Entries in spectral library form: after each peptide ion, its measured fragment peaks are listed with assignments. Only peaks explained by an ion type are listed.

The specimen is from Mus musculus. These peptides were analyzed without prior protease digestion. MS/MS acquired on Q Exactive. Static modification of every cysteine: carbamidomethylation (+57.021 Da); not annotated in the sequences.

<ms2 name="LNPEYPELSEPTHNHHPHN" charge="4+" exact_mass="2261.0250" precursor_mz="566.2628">
<m_z>102.055 110.071 136.076 200.139 211.107 228.134 270.120 367.172 390.165 616.256 617.284 641.288 774.847 775.352 892.387 1090.490 1201.528 1306.562 1419.640 1628.726 1645.741 1791.766 1808.801 1974.903 2130.952</m_z>
<i>35 46 36 15 29 47 21 57 51 12 25 15 11 19 15 91 19 60 36 20 100 14 37 35 29</i>
<ion>"immonium E" "immonium H" "immonium Y" "a2" "b2-NH3" "b2" "y2" "y3" "internal PEY" "internal PEYPE" "b5" "y5" "y13++" "y13++ iso1" "y7" "y9" "y10-H2O" "y11" "y12" "y14-NH3" "y14" "y15-NH3" "y15" "b17-H2O" "y18-H2O"</ion>
</ms2>
Probability: 0.99